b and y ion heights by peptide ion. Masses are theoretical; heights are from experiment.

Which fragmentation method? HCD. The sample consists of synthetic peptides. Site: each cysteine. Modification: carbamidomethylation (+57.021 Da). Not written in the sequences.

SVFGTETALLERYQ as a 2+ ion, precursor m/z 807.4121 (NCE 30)
    147.08:6 y1+
    187.11:97 b2+
    310.14:8 y2+
    334.18:21 b3+
    391.20:11 b4+
    466.24:54 y3+
    492.25:6 b5+
    595.28:77 y4+
    621.29:3 b6+
    708.37:99 y5+
    714.36:4 y12++
    722.34:3 b7+
    793.37:3 b8+
    821.45:92 y6+
    892.49:79 y7+
    906.46:3 b9+
    993.54:100 y8+
    1122.58:63 y9+
    1223.63:33 y10+
    1280.65:86 y11+
    1304.68:8 b12+
    1427.72:42 y12+
    1467.75:1 b13+

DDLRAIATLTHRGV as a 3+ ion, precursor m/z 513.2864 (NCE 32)
    118.09:1 y1+
    175.11:1 y2+
    231.06:3 b2+
    234.64:12 y4++
    285.16:27 y5++
    286.15:4 b5++
    331.21:10 y3+
    341.70:12 y6++
    342.69:3 b6++
    378.21:4 b7++
    392.23:10 y7++
    427.75:5 y8++
    428.73:6 b8++
    468.27:47 y4+
    500.25:4 b4+
    535.80:2 b10++
    569.32:100 y5+
    571.28:18 b5+
    597.86:2 y11++
    654.40:4 y12++
    682.40:28 y6+
    684.37:21 b6+
    711.91:1 y13++
    755.40:29 b7+
    783.45:14 y7+
    854.48:6 y8+
    856.45:31 b8+
    969.54:8 b9+
    1070.58:1 b10+

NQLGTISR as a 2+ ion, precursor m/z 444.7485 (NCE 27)
    175.12:4 y1+
    243.11:56 b2+
    262.15:10 y2+
    356.19:17 b3+
    375.24:7 y3+
    476.28:11 y4+
    533.30:100 y5+
    646.39:96 y6+
    774.45:1 y7+

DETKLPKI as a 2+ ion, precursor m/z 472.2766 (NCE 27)
    132.10:45 y1+
    245.08:100 b2+
    260.20:24 y2+
    346.12:17 b3+
    350.24:39 y6++
    357.25:89 y3+
    406.73:19 b7++
    414.76:18 y7++
    470.33:36 y4+
    474.22:19 b4+
    587.30:77 b5+
    598.43:28 y5+
    684.36:23 b6+
    699.48:81 y6+
    812.45:16 b7+

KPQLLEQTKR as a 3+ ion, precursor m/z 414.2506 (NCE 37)
    175.12:100 y1+
    202.63:3 y3++
    226.15:23 b2+
    303.21:31 y2+
    331.19:3 y5++
    354.21:25 b3+
    387.73:10 y6++
    404.26:67 y3+
    444.27:5 y7++
    467.30:51 b4+
    508.30:3 y8++
    532.32:68 y4+
    556.82:9 y9++
    580.38:22 b5+
    661.36:82 y5+
    709.42:9 b6+
    774.45:74 y6+
    887.53:74 y7+
    1015.59:25 y8+

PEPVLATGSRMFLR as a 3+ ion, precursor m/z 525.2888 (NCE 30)
    175.12:2 y1+
    227.10:14 b2+
    484.26:2 y8++
    519.78:6 y9++
    576.32:18 y10++
    625.86:8 y11++
    674.38:100 y12++
    738.90:8 y13++

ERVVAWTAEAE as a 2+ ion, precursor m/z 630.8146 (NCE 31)
    148.06:73 y1+
    219.10:98 y2+
    278.17:2 b5++
    286.15:4 b2+
    348.14:8 y3+
    371.21:6 b6++
    385.22:4 b3+
    419.18:5 y4+
    421.73:15 b7++
    457.25:10 b8++
    484.29:20 b4+
    520.22:8 y5+
    521.77:9 b9++
    555.32:29 b5+
    557.29:3 b10++
    741.40:51 b6+
    842.45:49 b7+
    913.49:73 b8+
    1042.53:100 b9+
    1113.57:24 b10+

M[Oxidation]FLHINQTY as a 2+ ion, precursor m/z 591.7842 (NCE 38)
    182.08:100 y1+
    273.13:2 b4++
    283.13:37 y2+
    295.11:25 b2+
    329.67:3 b5++
    386.69:16 b6++
    408.20:43 b3+
    450.72:4 b7++
    501.25:3 b8++
    518.27:5 y8++
    545.25:64 b4+
    658.34:30 b5+
    772.38:44 b6+
    775.37:2 y6+
    900.44:14 b7+
    1001.49:3 b8+